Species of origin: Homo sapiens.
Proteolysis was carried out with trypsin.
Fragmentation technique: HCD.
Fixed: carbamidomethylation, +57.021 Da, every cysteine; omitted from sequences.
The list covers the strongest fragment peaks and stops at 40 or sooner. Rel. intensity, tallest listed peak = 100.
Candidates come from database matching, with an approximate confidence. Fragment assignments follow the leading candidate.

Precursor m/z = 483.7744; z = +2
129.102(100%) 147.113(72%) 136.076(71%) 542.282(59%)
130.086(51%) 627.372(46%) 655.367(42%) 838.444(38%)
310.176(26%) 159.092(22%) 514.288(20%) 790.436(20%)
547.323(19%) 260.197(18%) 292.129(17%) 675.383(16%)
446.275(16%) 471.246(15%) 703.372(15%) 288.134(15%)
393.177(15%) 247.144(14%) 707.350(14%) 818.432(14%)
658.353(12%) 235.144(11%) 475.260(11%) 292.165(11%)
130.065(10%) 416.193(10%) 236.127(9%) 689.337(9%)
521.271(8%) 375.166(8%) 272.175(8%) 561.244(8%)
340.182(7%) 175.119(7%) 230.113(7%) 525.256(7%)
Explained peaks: 147.113 (y1 +K), 260.197 (y2 +I), 446.275 (y3 +W), 547.323 (y4 +T), 675.383 (y5 +Q), 838.444 (y6 +Y), 292.165 (b2 +KY), 521.271 (b4 +QT), 707.350 (b5 +W), 129.102 (y1-H2O), 130.086 (y1-NH3), 658.353 (y5-NH3), 689.337 (b5-H2O), 475.260 (precursor-NH3++), 230.113 (internal QT), 288.134 (internal TW), 292.129 (internal YQ), 375.166 (internal YQT-H2O), 393.177 (internal YQT), 416.193 (internal QTW), 136.076 (imm. Y), 159.092 (imm. W)
Call: KYQTWIK
P(correct): 0.99
PTMs: none
Chemical formula: C47H71N11O11
Monoisotopic mass: 965.5335 Da
Mass error: +0.8 ppm
Protein's organism: Homo sapiens